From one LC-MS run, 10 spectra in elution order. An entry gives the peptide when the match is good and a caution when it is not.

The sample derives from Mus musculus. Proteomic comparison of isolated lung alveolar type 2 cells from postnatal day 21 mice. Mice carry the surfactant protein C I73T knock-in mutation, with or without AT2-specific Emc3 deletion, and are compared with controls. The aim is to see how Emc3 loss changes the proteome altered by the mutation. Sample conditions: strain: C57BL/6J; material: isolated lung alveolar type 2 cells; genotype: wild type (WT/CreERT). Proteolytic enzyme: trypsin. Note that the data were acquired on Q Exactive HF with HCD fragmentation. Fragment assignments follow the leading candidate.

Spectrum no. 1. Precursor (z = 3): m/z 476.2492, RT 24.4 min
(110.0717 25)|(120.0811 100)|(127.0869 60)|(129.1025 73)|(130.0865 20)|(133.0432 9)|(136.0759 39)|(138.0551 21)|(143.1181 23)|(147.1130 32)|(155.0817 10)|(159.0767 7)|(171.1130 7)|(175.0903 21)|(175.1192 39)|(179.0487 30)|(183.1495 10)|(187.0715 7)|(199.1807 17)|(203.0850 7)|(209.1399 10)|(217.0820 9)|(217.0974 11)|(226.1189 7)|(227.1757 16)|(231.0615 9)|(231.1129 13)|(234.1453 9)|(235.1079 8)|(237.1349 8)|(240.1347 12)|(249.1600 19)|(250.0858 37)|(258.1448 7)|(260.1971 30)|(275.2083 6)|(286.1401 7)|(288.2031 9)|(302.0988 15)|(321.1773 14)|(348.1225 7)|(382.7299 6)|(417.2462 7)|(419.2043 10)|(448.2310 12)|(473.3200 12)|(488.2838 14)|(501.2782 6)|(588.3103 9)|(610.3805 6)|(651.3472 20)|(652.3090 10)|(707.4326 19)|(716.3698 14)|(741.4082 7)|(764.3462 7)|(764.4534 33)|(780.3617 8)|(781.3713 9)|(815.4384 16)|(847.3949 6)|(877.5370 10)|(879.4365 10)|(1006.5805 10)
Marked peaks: imm H (110.0717), a2 (175.0903), y1 (175.1192), b2 (203.0850), y2 (288.2031), y6 2+ (382.7299), y3 (473.3200), y4 (610.3805), y5 (707.4326), y6 (764.4534), y7 (877.5370), y8 (1006.5805)
Interpretation: AMAM[+15.9949]ELGPHK[+57.0215]IR
Conf.: 0.70

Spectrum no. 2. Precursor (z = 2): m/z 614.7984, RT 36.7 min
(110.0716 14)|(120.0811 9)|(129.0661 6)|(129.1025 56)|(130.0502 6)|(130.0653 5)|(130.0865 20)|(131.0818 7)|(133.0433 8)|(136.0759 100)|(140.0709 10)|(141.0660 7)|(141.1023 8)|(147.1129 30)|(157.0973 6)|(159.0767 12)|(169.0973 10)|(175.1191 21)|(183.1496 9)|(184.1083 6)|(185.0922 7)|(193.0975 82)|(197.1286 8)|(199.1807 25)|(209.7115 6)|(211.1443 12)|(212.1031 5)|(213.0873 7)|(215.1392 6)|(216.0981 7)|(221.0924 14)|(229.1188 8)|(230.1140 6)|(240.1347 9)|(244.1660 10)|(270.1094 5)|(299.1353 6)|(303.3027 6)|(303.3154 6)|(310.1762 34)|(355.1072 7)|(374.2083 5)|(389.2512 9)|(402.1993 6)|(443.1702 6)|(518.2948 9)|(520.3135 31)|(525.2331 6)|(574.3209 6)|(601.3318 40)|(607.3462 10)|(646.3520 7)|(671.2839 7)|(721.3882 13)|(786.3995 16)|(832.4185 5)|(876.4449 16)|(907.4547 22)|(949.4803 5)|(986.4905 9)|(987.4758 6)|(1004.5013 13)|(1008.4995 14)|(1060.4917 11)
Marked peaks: y1-H2O (129.1025), y1-NH3 (130.0865), int TG-CO (131.0818), imm Y (136.0759), int TG-H2O (141.0660), y1 (147.1129), int SP-CO (157.0973), int TG (159.0767), int PL-CO (183.1496), int SP (185.0922), a2 (193.0975), int PL (211.1443), b2 (221.0924), int NSP (299.1353), y2 (310.1762), int PLY (374.2083), y4 (520.3135), y5 (607.3462), y6 (721.3882), y7-H2O (832.4185), y8 (907.4547), y9 (1008.4995)
Interpretation: GYTGENSPLYK
Conf.: 0.99
Mods: none
Formula: C55H81N13O19
Error: +4.1 ppm
Explained intensity: 56%
Order not fixed by the main ion series: G1-Y2, G4-E5, P8-L9

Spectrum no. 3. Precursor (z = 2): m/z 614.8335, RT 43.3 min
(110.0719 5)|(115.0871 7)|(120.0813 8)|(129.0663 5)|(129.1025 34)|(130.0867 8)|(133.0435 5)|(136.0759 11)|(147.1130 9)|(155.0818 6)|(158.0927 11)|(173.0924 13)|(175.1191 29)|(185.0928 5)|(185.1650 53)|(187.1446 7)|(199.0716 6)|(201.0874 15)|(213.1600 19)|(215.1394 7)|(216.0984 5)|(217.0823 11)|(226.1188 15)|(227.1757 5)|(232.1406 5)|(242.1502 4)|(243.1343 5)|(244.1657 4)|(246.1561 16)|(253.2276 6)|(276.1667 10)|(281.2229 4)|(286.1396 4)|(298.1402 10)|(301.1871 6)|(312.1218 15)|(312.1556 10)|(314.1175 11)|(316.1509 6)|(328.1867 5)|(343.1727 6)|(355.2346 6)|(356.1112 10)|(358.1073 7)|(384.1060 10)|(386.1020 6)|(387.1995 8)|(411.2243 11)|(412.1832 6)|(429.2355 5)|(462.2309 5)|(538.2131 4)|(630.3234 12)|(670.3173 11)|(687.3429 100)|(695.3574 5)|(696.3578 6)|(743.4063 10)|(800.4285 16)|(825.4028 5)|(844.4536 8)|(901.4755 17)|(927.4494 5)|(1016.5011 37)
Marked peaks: y1-NH3 (158.0927), y1 (175.1191), a2 (185.1650), int TL-CO (187.1446), int DT-H2O (199.0716), b2 (213.1600), int TL (215.1394), int DT (217.0823), int PQ (226.1188), y2 (276.1667), int VDT-H2O (298.1402), int VDT (316.1509), b3 (328.1867), b4-H2O (411.2243), int PQE[+57.0215] (412.1832), b4 (429.2355), y3 (462.2309), y5-NH3 (670.3173), y5 (687.3429), y6 (800.4285), y7 (901.4755), y8 (1016.5011)
Interpretation: LVDTLPQE[+57.0215]TR
Conf.: 0.90
Mods: carbamidomethylation on E8
Formula: C52H89N15O19
Error: +5.3 ppm
Explained intensity: 54%
Order not fixed by the main ion series: L1-V2, P6-Q7

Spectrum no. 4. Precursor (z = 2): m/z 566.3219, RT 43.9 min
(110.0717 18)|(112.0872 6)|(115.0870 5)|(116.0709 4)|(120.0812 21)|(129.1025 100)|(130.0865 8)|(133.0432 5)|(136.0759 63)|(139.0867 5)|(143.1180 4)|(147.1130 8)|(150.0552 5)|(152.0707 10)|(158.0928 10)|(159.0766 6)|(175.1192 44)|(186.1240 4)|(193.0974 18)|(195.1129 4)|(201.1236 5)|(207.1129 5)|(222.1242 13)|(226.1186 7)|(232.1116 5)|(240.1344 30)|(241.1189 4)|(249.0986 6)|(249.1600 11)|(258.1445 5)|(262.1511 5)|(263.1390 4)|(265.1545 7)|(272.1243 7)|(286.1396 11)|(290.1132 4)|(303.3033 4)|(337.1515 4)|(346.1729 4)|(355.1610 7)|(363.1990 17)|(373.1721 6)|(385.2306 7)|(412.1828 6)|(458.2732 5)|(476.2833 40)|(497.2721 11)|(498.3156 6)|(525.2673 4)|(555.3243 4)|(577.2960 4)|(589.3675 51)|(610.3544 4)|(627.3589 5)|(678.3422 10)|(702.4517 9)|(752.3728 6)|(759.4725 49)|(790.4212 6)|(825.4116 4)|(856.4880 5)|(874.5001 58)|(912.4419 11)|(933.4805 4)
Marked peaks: imm R-NH3 (112.0872), y1-NH3 (158.0928), y1 (175.1192), b2-H2O (240.1344), b2-NH3 (241.1189), b2 (258.1445), y2 (262.1511), b5-H2O 2+ (263.1390), int DGL (286.1396), y3-NH3 (346.1729), b3-H2O (355.1610), y3 (363.1990), b3 (373.1721), b7 2+ (385.2306), b4-H2O (412.1828), y4-H2O (458.2732), y4 (476.2833), b5-H2O (525.2673), y5 (589.3675), y6 (702.4517), y7 (759.4725), y8-H2O (856.4880), y8 (874.5001)
Interpretation: EKDGLILTSR
Conf.: 0.99
Mods: none
Formula: C48H86N14O17
Error: -0.3 ppm
Explained intensity: 47%
Order not fixed by the main ion series: E1-K2

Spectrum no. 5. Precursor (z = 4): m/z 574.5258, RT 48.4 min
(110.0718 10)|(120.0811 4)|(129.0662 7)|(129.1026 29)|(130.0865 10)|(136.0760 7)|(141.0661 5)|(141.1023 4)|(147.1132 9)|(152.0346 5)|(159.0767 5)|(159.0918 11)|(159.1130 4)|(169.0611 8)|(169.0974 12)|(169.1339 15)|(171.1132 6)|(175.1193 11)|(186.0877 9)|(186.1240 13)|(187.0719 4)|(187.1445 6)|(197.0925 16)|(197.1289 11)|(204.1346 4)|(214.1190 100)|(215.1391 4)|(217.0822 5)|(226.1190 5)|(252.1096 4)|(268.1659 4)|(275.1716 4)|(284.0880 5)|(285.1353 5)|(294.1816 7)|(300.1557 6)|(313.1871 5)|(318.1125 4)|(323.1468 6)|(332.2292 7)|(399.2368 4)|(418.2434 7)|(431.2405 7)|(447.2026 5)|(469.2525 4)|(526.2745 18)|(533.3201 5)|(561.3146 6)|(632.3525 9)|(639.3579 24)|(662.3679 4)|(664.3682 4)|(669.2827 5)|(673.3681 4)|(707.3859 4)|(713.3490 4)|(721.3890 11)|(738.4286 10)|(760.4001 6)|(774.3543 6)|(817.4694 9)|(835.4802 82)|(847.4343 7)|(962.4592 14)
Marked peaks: y1-H2O (129.1026), y1-NH3 (130.0865), imm Y (136.0760), y1 (147.1132), imm W (159.0918), b2 (171.1132), b3 (300.1557), y2 (332.2292), y5 (721.3890)
Interpretation: LGEMWNNTAADDKQPYEK[+57.0215]K
Conf.: 0.35

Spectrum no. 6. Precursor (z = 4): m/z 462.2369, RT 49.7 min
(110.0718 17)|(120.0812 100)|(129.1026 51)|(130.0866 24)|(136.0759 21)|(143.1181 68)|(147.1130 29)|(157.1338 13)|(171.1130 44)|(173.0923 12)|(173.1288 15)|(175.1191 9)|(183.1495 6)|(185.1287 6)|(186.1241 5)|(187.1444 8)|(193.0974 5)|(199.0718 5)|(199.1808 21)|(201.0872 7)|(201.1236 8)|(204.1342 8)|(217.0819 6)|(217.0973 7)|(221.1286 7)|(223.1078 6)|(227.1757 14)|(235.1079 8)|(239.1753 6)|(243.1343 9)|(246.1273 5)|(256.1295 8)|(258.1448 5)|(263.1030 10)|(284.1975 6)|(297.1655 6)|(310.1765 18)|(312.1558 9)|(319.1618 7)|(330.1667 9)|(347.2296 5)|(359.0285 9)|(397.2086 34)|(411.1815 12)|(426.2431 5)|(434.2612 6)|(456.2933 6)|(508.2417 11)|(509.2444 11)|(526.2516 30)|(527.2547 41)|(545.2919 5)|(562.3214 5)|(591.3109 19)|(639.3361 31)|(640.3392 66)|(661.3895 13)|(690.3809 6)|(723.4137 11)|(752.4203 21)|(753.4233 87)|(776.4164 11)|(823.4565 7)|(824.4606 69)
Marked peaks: imm H (110.0718), imm F (120.0812), y1-H2O (129.1026), y1-NH3 (130.0866), y1 (147.1130), y2-H2O (186.1241), y2 (204.1342), a2 (246.1273), y3 (319.1618), b3 (411.1815), y5 (591.3109), y6 (690.3809)
Interpretation: C[+57.0215]LHPLASETFVSK[+57.0215]DGK
Conf.: 0.40

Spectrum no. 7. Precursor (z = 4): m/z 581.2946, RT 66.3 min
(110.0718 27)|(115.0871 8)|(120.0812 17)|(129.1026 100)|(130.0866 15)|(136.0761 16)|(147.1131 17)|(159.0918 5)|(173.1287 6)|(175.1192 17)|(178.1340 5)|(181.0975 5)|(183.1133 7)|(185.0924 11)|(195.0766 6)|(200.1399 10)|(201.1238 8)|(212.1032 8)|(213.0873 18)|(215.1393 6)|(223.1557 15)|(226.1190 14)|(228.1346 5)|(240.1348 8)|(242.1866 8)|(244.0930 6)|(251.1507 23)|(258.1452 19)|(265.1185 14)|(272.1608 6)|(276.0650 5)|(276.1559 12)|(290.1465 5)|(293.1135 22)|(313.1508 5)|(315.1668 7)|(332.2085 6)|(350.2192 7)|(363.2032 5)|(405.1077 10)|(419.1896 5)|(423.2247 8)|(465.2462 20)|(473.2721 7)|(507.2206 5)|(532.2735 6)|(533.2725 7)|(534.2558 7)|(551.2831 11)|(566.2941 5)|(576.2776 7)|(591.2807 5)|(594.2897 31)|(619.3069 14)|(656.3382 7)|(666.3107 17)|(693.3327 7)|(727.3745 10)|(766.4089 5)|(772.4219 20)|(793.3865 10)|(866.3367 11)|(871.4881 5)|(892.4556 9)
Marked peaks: imm H (110.0718), y1-H2O (129.1026), y1-NH3 (130.0866), y1 (147.1131), b2-NH3 (183.1133), b2 (200.1399), b3 (315.1668), y5-H2O (533.2725), y5-NH3 (534.2558), y5 (551.2831)
Interpretation: AKDDQTPLHC[+57.0215]AARIGHTGM[+15.9949]VK
Conf.: 0.80

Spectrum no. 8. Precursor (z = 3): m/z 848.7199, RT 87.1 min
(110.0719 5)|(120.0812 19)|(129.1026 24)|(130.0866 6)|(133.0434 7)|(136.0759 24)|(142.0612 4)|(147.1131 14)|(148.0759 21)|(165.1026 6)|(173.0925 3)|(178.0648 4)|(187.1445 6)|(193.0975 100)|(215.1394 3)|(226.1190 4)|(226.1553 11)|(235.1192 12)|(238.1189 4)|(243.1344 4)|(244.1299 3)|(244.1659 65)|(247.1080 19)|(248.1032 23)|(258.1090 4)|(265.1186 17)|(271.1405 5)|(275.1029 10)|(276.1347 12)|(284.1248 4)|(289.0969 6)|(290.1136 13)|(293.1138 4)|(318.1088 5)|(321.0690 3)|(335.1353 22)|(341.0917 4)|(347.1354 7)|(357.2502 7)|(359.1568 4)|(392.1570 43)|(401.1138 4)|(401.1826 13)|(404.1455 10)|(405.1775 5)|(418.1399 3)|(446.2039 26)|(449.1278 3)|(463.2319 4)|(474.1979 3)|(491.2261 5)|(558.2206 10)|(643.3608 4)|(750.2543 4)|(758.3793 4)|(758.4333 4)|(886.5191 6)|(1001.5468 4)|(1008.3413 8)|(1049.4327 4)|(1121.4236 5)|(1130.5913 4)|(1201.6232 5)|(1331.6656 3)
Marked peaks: imm F (120.0812), y1-H2O (129.1026), y1-NH3 (130.0866), imm C(cam) (133.0434), imm Y (136.0759), y1 (147.1131), a1 (193.0975), y2-H2O (226.1553), int DK (244.1299), y2 (244.1659), int QE (258.1090), int NGV (271.1405), int FQ (276.1347), int C[+57.0215]Q (289.0969), b2-NH3 (318.1088), int C[+57.0215]C[+57.0215] (321.0690), b2 (335.1353), y3 (357.2502), b3 (392.1570), int FQE (405.1775), int QEC[+57.0215] (418.1399), int C[+57.0215]C[+57.0215]Q (449.1278), a4 (463.2319), b4-NH3 (474.1979), b4 (491.2261), y8 (886.5191), y9 (1001.5468), y10 (1130.5913), y11 (1201.6232)
Interpretation: [+57.0215]-YNGVFQEC[+57.0215]C[+57.0215]QAEDKGAC[+57.0215]LLPK
Conf.: 0.70

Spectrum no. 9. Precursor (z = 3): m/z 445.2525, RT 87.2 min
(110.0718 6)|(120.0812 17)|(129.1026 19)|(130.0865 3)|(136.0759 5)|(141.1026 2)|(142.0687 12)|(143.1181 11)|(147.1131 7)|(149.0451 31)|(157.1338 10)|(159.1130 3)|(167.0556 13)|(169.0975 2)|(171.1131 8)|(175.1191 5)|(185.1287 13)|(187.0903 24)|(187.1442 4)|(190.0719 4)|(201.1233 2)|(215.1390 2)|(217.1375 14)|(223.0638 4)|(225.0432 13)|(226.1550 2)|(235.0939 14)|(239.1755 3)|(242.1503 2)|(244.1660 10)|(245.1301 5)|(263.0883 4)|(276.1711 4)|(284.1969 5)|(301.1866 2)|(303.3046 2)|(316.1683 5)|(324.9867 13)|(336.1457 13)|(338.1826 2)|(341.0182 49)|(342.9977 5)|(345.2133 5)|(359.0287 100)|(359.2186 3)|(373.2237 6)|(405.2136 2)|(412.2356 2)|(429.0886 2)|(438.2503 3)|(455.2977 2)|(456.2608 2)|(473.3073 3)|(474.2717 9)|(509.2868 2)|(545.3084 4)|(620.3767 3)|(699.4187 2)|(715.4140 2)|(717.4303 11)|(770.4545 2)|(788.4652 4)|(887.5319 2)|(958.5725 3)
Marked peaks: imm F (120.0812), y1-H2O (129.1026), y1-NH3 (130.0865), y1 (147.1131), y2-H2O (226.1550), a2 (235.0939), y2 (244.1660), b2 (263.0883), y3 (345.2133), y6 2+ (359.2186), y4-H2O (455.2977), y4 (473.3073), y5 (620.3767), y6-H2O (699.4187), y6 (717.4303), y7-H2O (770.4545), y7 (788.4652), y8 (887.5319), y9 (958.5725)
Interpretation: MMIAVAPFKTPK
Conf.: 0.99
Mods: none
Formula: C62H104N14O14S2
Error: +4.4 ppm
Explained intensity: 21%
Order not fixed by the main ion series: none

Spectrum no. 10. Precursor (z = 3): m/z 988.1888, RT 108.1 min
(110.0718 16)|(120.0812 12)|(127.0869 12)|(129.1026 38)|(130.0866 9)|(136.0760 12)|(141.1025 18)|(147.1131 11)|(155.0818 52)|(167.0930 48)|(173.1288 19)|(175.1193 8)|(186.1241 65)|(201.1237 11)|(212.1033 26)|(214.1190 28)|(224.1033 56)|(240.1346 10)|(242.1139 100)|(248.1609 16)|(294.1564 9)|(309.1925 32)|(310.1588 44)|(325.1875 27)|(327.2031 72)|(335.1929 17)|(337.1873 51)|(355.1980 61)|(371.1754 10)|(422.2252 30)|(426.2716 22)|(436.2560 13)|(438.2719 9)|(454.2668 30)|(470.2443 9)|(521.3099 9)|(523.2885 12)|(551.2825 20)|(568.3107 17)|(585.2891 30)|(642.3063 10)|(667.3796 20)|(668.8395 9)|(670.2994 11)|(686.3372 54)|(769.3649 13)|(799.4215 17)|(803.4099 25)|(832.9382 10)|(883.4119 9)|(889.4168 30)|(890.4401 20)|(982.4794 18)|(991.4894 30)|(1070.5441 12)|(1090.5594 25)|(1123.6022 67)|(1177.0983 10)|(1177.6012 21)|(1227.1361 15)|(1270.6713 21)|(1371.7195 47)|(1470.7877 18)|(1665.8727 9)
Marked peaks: imm H (110.0718), imm F (120.0812), y1-H2O (129.1026), y1-NH3 (130.0866), imm Y (136.0760), y1 (147.1131), a2 (186.1241), b2 (214.1190), int PGS-H2O (224.1033), int PGS (242.1139), y2 (248.1609), int PNL (325.1875), int IVN (327.2031), y3 (335.1929), int PGSI (355.1980), y4 (422.2252), int IVNV (426.2716), int PNLI (438.2719), int PGSIV (454.2668), b6 (568.3107), y5 (585.2891), b7 (667.3796), y6 (686.3372), y7 (799.4215), y10 (1123.6022), y11 (1270.6713), y12 (1371.7195), y13 (1470.7877)
Interpretation: [+57.0215]-GVPGSIVNVSSMVAHVTFPNLITYSSTK
Conf.: 0.70